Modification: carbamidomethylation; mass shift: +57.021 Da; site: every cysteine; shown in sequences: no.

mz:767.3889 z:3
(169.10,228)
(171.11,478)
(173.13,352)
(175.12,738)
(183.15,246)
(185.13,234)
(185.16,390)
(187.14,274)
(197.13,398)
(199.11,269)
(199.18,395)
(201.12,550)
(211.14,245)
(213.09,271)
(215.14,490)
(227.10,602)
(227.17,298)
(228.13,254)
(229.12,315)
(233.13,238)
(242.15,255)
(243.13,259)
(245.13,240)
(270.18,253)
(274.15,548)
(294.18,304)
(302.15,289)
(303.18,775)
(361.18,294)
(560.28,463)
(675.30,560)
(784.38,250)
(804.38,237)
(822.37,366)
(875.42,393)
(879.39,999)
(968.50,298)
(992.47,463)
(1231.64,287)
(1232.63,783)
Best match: AVANVN[Deamidated]DVIAPEIIGFDAADQR with an M+1 precursor, 0.60 or AVAN[Deamidated]VNDVIAPEIIGFDAADQR with an M+1 precursor, 0.30
Observed mass: 2299.145 Da (M+1 peak)
Fragment annotation, assuming the first: 175.12 is y1, 303.18 is y2, 560.28 is y5, 675.30 is y6, 822.37 is y7, 879.39 is y8, 992.47 is y9, 171.11 is b2, 242.15 is b3, 784.38 is b8, 968.50 is b10

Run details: Proteins were cut into peptides with trypsin. Mass spectrometer: Q Exactive Plus. Fragmentation method: HCD.